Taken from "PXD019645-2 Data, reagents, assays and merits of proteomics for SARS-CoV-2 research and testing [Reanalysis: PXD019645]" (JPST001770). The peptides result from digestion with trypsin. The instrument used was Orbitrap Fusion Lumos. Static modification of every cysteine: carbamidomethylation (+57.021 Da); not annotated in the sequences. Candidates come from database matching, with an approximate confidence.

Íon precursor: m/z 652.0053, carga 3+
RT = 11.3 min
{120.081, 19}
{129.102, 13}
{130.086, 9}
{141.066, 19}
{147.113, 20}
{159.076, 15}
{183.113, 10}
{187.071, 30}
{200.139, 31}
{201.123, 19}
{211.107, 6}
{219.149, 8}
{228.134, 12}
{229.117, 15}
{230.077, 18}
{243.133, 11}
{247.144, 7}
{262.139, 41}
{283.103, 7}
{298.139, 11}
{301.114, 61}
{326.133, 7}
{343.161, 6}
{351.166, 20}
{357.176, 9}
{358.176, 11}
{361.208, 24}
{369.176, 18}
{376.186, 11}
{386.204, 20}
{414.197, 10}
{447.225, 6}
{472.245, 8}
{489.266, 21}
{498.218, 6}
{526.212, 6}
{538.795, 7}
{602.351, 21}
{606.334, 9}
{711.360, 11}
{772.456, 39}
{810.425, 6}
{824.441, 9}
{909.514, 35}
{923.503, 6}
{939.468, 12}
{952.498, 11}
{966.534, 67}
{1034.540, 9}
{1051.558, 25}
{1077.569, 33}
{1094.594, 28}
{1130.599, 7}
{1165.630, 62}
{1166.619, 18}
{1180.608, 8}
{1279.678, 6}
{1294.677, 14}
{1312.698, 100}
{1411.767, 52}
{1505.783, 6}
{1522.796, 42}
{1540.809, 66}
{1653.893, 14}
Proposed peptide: ADNIEVFAQGHGIIQVDK
P(correct): 0.99
Also possible: none close
PTMs: none | Elemental formula: C86H136N24O28 | Theoretical neutral mass: 1952.9956 Da | Error: -0.8 ppm | Matched intensity: 82% | Bond coverage: 15 of 17 | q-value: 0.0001 | Neutral mass: 1952.994 Da
Fragment matches:
{120.081, 19} immonium F
{129.102, 13} y1-H2O
{130.086, 9} y1-NH3
{141.066, 19} ?
{147.113, 20} y1
{159.076, 15} a2
{183.113, 10} ?
{187.071, 30} b2
{200.139, 31} internal NI-CO
{201.123, 19} internal EV-CO
{211.107, 6} internal EV-H2O
{219.149, 8} internal VF-CO
{228.134, 12} internal NI
{229.117, 15} internal EV
{230.077, 18} internal DN
{243.133, 11} internal IE
{247.144, 7} internal VF
{262.139, 41} y2
{283.103, 7} b3-H2O
{298.139, 11} ?
{301.114, 61} b3
{326.133, 7} ?
{343.161, 6} internal DNI
{351.166, 20} ?
{357.176, 9} internal NIE
{358.176, 11} internal EVF-H2O
{361.208, 24} y3
{369.176, 18} ?
{376.186, 11} internal EVF
{386.204, 20} a4
{414.197, 10} b4
{447.225, 6} internal EVFA
{472.245, 8} y4-NH3
{489.266, 21} y4
{498.218, 6} ?
{526.212, 6} b5-NH3
{538.795, 7} y10-H2O^2+
{602.351, 21} y5
{606.334, 9} ?
{711.360, 11} ?
{772.456, 39} y7
{810.425, 6} ?
{824.441, 9} ?
{909.514, 35} y8
{923.503, 6} ?
{939.468, 12} ?
{952.498, 11} ?
{966.534, 67} y9
{1034.540, 9} ?
{1051.558, 25} ?
{1077.569, 33} y10-NH3
{1094.594, 28} y10
{1130.599, 7} ?
{1165.630, 62} y11
{1166.619, 18} ?
{1180.608, 8} ?
{1279.678, 6} ?
{1294.677, 14} y12-H2O
{1312.698, 100} y12
{1411.767, 52} y13
{1505.783, 6} ?
{1522.796, 42} y14-H2O
{1540.809, 66} y14
{1653.893, 14} y15